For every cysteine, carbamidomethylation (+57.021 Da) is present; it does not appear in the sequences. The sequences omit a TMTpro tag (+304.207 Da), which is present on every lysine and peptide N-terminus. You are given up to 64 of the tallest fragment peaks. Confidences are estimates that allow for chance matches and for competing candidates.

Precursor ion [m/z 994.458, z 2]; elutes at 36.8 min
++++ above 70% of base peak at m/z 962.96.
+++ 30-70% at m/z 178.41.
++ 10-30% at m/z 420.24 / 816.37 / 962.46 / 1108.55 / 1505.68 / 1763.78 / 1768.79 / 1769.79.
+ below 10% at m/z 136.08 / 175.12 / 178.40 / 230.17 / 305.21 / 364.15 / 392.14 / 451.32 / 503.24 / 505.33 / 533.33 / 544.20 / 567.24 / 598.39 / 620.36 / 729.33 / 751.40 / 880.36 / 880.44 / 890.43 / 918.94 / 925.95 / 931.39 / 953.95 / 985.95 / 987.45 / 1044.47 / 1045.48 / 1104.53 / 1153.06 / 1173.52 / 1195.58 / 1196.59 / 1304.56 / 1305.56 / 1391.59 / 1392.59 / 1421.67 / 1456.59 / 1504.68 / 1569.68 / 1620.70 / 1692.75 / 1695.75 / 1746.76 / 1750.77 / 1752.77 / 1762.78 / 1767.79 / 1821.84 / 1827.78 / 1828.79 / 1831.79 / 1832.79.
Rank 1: DISMEIDSPENM[Oxidation]MR, probability 0.50; else DISMEIDSPENMM[Oxidation]R, probability 0.45
The peaks do not settle the modification site.
Peak annotations under the best match:
* 175.12 = y1
* 305.21 = intact tag
* 420.24 = b1
* 503.24 = y4-CH4SO
* 505.33 = a2
* 533.33 = b2
* 567.24 = y4
* 620.36 = b3
* 729.33 = y6-CH4SO
* 751.40 = b4
* 816.37 = y7-CH4SO
* 880.36 = y7
* 880.44 = b5
* 931.39 = y8-CH4SO
* 962.46 = prec-CH4SO²⁺
* 985.95 = prec-NH3²⁺
* 1044.47 = y9-CH4SO
* 1045.48 = y9-CH4SO+i
* 1108.55 = b7
* 1173.52 = y10-CH4SO
* 1195.58 = b8
* 1196.59 = b8+i
* 1304.56 = y11-CH4SO
* 1305.56 = y11-CH4SO+i
* 1391.59 = y12-CH4SO
* 1421.67 = b10
* 1504.68 = y13-CH4SO

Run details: Origin (species): Homo sapiens. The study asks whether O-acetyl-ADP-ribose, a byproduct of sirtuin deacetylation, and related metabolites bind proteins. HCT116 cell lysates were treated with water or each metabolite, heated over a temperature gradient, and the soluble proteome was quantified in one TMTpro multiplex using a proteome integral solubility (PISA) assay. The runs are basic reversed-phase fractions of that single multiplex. Experimental condition: strain: HCT116; material: cell lysate; extract: soluble fraction after 48-58 °C heat gradient; multiplexed treatments: water control, O-acetyl-ADP-ribose, ADP-ribose, nicotinamide, NAD, AMP (1 mM each). Proteins were digested with trypsin. Measured on Orbitrap Fusion Lumos (HCD).